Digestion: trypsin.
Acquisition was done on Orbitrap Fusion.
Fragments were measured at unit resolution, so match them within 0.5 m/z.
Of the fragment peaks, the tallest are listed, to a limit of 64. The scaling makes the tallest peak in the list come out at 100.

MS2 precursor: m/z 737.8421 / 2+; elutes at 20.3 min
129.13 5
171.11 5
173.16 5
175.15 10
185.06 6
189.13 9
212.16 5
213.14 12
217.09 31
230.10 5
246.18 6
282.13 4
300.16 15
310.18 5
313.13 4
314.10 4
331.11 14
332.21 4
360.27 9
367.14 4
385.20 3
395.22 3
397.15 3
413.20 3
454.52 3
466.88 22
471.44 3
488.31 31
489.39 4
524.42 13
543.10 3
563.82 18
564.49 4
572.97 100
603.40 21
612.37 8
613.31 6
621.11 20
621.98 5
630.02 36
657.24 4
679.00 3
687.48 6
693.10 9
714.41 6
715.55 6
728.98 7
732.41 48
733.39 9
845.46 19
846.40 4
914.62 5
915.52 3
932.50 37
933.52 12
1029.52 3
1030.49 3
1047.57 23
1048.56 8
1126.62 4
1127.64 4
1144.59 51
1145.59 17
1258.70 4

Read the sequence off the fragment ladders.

The precursor appears at m/z 737.8421 with charge 2+; its neutral mass is 1473.670 Da.

y series, C-terminal residue first, counted from water plus a proton (19.018):
y1 175.15: +156.13 = R
y2 246.18: +71.03 = A
y3 360.27: +114.09 = N
y4 488.31: +128.04 = K/Q
y5 603.40: +115.09 = D
y6 732.41: +129.01 = E
y7 845.46: +113.05 = L/I
y8 932.50: +87.04 = S
y9 1047.57: +115.07 = D
y10 1144.59: +97.02 = P
y11 1258.70: +114.11 = N
Beyond the last y ion, up to the whole peptide (MH+): 215.98 = possibly D + T, or E + S

b fragments, read from the N-terminus, starting with one proton (1.007):
b2 217.09: +216.08 = possibly D + T, or E + S
b3 331.11: +114.02 = N
b5 543.10: +211.99 = possibly D + P, or L/I + V

Sequence with mass gaps: <gap 216.08>NPDSLED(K/Q)NAR. Any L could be I.

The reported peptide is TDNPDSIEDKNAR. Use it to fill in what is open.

TD accounts for the 216.08 gap (calc. 216.075).
Peptide mass: 1473.670 Da (calculated).

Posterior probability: 0.99
Identified fragments:
y1	175.15
a2	189.13
b2	217.09
y2	246.18
b3-H2O	313.13
b3	331.11
y3	360.27
y8++	466.88
y4	488.31
y4 M+1	489.39
y9++	524.42
b5	543.10
y10-H2O++	563.82
y10++	572.97
y5	603.40
b6-H2O	612.37
y11-H2O++	621.11
y11++	630.02
y12++	687.48
y6-H2O	714.41
precursor-H2O++	728.98
y6	732.41
y6 M+1	733.39
y7	845.46
y7 M+1	846.40
y8-H2O	914.62
y8	932.50
y8 M+1	933.52
y9-H2O	1029.52
y9	1047.57
y9 M+1	1048.56
y10-H2O	1126.62
y10-NH3	1127.64
y10	1144.59
y10 M+1	1145.59
y11	1258.70